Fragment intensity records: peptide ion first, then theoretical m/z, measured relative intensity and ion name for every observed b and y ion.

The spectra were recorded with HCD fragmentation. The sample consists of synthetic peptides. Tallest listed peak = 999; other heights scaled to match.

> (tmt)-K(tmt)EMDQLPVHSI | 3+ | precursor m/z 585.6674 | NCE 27
700.405 (999) (b8(2+)), 602.344 (436) (b6(2+)), 110.071 (324) (imm H), 356.193 (225) (y3),
481.773 (197) (b4(2+)), 650.870 (169) (b7(2+)), 219.134 (98) (y2), 545.802 (98) (b5(2+)),
768.934 (56) (b9(2+)), 552.314 (42) (y5), 358.739 (28) (b2(2+)), 793.457 (14) (y7)

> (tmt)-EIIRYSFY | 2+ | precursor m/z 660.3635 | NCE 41
472.297 (999) (b2), 359.213 (609) (b1), 585.381 (519) (b3), 371.245 (240) (b4(2+)),
961.514 (210) (y7), 182.081 (150) (y1), 329.150 (130) (y2), 848.430 (80) (y6),
496.292 (70) (b6(2+)), 735.346 (70) (y5), 569.827 (50) (b7(2+)), 452.776 (30) (b5(2+))

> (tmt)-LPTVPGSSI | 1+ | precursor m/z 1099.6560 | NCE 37
343.254 (999) (b1), 541.355 (529) (b3), 460.240 (470) (y5), 640.423 (180) (b4),
440.307 (90) (b2), 559.309 (40) (y6), 219.134 (20) (y2), 306.166 (20) (y3),
757.409 (20) (y8), 363.187 (10) (y4)

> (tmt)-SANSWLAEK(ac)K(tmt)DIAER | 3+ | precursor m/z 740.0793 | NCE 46
175.119 (999) (y1), 488.283 (939) (y4), 589.314 (759) (b4), 502.282 (549) (b3),
317.202 (490) (b1), 388.239 (300) (b2), 775.394 (270) (b5), 375.199 (180) (y3),
888.478 (130) (b6), 603.310 (120) (y5), 304.162 (80) (y2), 959.515 (80) (b7),
1330.753 (40) (y9), 565.840 (30) (y7(2+)), 1088.557 (30) (b8), 1130.673 (30) (y7),
865.978 (20) (b11(2+))